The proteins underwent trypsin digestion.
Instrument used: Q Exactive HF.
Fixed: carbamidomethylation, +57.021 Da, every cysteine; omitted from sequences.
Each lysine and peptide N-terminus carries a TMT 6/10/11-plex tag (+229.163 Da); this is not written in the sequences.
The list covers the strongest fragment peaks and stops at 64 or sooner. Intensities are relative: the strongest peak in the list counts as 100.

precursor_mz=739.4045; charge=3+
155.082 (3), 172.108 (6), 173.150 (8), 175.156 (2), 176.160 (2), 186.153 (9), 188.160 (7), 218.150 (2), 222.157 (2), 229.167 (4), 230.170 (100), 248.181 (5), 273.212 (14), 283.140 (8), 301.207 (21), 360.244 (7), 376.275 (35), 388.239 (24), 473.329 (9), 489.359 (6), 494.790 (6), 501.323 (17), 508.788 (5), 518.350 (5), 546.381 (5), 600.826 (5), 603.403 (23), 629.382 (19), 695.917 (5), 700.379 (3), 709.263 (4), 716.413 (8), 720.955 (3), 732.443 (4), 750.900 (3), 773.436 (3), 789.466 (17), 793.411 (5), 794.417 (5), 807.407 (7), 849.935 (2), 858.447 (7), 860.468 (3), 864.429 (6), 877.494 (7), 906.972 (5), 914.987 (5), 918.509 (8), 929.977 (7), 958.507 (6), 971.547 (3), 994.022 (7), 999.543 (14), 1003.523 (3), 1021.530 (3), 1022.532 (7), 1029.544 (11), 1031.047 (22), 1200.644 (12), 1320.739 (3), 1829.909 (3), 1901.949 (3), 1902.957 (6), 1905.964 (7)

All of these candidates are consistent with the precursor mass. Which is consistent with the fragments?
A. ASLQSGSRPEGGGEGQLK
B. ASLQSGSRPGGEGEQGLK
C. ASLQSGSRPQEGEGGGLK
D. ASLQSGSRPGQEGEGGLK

Which one? D, ASLQSGSRPGQEGEGGLK.

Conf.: 0.99
Assignments: 376.275: y(1), 489.359: y(2), 546.381: y(3), 603.403: y(4), 732.443: y(5), 789.466: y(6), 918.509: y(7), 1200.644: y(10), 600.826: y(10)(2+), 750.900: y(13)(2+), 794.417: y(14)(2+), 858.447: y(15)(2+), 914.987: y(16)(2+), 958.507: y(17)(2+), 301.207: b(1), 388.239: b(2), 501.323: b(3), 629.382: b(4), 716.413: b(5), 773.436: b(6), 860.468: b(7), 508.788: b(8)(2+), 807.407: b(14)(2+), 864.429: b(16)(2+), 1029.544: y(8)-17, 849.935: y(15)-17(2+), 999.543: b(8)-17, 273.212: a(1), 360.244: a(2), 473.329: a(3), 155.082: internal-PG, 283.140: internal-PGQ, 230.170: cleaved tag